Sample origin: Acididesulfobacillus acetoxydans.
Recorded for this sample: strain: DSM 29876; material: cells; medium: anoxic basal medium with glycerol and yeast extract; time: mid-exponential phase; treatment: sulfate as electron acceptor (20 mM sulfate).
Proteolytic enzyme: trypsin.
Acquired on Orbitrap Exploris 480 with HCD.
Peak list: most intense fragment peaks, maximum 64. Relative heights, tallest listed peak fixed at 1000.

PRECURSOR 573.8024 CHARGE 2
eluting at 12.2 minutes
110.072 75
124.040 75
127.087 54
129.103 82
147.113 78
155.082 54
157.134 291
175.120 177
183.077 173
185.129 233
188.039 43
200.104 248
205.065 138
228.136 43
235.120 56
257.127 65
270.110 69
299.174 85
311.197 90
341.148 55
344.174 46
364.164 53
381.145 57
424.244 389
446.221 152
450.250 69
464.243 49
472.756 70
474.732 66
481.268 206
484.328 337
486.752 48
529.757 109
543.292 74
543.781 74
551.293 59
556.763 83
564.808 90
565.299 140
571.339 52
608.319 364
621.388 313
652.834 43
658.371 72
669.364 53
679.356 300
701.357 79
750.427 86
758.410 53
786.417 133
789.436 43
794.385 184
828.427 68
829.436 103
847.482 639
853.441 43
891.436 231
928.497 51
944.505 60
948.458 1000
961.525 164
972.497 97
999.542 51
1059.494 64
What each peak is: 175.120 is y1 +R, 571.339 is y4 +PIW, 658.371 is y5 +S, 786.417 is b8, 972.497 is b9 +W, 486.752 is b9++, 344.174 is y2-NH3, 944.505 is a9, 564.808 is prec-H2O++, 565.299 is prec-NH3++
Assignment: SGSTRSPIWR, 0.90
Theoretical neutral mass: 1145.5942 Da; Share of listed intensity explained: 11%; Backbone bonds with an ion: 4 of 9; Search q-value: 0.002; Source protein: Large ribosomal subunit protein uL4 (rplD, A0A8S0WEH9); Taxon: Acididesulfobacillus acetoxydans; Neutral mass: 1145.590 Da; Residues whose order the peaks leave open: S1-R5, P7-I8
Probable co-eluting peptide: AQGPDAGTFGAR [z=2] - 200.104 is b2, 257.127 is b3, 450.250 is y4, 608.319 is y6, 679.356 is y7, 794.385 is y8, 891.436 is y9, 948.458 is y10